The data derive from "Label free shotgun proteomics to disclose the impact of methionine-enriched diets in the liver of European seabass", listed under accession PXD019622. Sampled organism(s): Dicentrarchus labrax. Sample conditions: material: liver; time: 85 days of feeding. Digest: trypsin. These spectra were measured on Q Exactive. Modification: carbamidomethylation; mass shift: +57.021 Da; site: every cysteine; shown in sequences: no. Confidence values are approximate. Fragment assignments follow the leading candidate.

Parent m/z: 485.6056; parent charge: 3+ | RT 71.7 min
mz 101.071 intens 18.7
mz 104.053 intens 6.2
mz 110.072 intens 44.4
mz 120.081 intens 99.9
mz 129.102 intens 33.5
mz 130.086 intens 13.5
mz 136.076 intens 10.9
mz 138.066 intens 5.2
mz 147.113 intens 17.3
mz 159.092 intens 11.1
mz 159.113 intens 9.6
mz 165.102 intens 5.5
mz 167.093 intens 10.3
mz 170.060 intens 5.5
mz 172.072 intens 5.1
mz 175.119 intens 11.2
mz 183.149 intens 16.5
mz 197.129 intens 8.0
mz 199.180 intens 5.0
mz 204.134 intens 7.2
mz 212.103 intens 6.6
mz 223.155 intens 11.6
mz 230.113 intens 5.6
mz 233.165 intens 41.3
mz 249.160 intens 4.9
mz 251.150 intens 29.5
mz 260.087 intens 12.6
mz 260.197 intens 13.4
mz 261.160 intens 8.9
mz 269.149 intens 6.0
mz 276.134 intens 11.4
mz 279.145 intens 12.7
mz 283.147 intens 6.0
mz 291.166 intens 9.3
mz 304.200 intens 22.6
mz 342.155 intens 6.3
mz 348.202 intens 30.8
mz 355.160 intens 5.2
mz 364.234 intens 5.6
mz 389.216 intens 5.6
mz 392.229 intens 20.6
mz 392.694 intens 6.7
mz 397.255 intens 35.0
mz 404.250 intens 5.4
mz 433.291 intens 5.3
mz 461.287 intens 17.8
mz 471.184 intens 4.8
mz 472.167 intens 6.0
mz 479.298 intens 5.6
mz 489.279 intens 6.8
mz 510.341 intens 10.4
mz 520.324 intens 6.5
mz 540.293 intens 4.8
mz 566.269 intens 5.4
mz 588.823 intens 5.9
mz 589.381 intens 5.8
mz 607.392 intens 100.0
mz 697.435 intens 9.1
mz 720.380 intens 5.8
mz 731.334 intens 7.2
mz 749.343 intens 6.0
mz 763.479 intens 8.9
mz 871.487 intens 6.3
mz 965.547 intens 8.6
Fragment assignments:
- y1, 147.113
- y2, 260.197
- y3, 397.255
- y4, 510.341
- y5, 607.392
- y5++, 304.200
- y7, 763.479
- y9, 965.547
- b2, 261.160
- b3, 389.216
- b7, 749.343
- y1-H2O, 129.102
- y1-NH3, 130.086
- y11-H2O++, 588.823
- b7-H2O, 731.334
- a2, 233.165
- int. VP, 197.129
- int. QT-H2O, 212.103
- int. IH-CO, 223.155
- int. QT, 230.113
- int. IH, 251.150
- int. SDG, 260.087
- int. FQ, 276.134
- int. PIH, 348.202
- int. IHL, 364.234
- int. PIHL, 461.287
- immonium Q, 101.071
- immonium H, 110.072
- immonium F, 120.081
Rank 1: LFQTSDGVPIHLK
Match confidence: secure, 99%
Other contenders: none in contention
Modified residues: none | Elemental formula: C67H107N17O19 | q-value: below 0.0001 | Neutral mass: 1453.795 Da | Order not shown by the fragments: L1-F2, S5-D6